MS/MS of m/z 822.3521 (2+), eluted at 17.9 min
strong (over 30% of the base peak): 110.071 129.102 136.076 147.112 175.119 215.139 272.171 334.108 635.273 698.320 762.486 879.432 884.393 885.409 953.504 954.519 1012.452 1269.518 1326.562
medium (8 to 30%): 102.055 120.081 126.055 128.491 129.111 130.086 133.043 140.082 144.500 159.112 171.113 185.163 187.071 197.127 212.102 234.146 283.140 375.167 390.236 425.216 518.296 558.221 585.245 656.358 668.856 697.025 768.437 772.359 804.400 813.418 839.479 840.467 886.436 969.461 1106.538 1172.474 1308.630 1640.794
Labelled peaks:
* 175.119 = y1 +R
* 425.216 = y3 +SY
* 585.245 = y4 +C[+57.0215]
* 698.320 = y5 +L
* 884.393 = y7 +GE
* 1012.452 = y8 +Q
* 1172.474 = y9 +C[+57.0215]
* 1269.518 = y10 +P
* 635.273 = y10^2
* 1326.562 = y11 +G
* 171.113 = b2 +LG
* 375.167 = b4 +M[+15.9949]G
* 102.055 = immonium E
* 133.043 = immonium C(cam)
* 136.076 = immonium Y
Putative peptide: LGM[+15.9949]GPC[+57.0215]QGELC[+57.0215]SYR
Probability: 0.99
Other possibilities: none in contention
Calculated monoisotopic mass: 1642.6902 Da
Share of listed intensity explained: 33%
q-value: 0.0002
Species: Vibrio cholerae
Likely also present: EIGEM[+15.9949]LNALHQGVSK/2 at m/z 821.42, with y1 147.112, y2 234.146, y4 390.236, y5 518.296, y7 768.437, y8 839.479

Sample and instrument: The biological material was derived from Vibrio cholerae O1 biovar El Tor str. N16961. Experimental condition: strain: N16961; material: membrane fraction; fraction: gel band 10. Protein digestion was performed with trypsin. Acquisition was done on Orbitrap Fusion Lumos.